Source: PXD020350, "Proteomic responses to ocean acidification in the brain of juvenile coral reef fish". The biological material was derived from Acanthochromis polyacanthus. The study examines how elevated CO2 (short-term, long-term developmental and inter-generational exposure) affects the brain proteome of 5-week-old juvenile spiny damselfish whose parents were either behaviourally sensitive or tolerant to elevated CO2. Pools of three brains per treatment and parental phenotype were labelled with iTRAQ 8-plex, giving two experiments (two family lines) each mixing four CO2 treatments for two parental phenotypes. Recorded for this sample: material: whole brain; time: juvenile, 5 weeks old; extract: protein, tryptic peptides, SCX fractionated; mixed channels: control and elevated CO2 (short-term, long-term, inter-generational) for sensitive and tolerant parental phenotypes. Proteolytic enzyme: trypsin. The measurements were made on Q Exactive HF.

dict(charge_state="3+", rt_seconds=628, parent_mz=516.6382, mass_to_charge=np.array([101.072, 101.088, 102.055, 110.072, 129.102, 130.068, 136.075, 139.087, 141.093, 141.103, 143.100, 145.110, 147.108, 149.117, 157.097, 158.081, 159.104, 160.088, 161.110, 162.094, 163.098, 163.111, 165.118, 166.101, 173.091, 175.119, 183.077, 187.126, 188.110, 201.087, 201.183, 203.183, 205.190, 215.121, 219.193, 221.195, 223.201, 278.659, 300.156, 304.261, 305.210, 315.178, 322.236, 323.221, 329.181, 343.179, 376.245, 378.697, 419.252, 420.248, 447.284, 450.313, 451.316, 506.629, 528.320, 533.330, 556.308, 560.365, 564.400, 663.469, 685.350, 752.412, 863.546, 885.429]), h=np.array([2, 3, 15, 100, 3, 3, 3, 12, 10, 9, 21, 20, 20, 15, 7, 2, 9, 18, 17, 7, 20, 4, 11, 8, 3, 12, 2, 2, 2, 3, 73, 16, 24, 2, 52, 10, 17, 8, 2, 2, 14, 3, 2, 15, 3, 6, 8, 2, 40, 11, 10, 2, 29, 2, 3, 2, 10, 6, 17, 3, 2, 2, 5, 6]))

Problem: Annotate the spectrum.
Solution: 451.316 y1 +K(itraq8), 564.400 y2 +L, 663.469 y3 +V, 376.245 b1 +(itraq8)-A, 378.697 b4++ +NHE, 885.429 b5 +E, 102.055 imm. E, 110.072 imm. H, 305.210 tag ion

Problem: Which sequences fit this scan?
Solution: (itraq8)-ANHEEVLK(itraq8)
Match confidence: 98%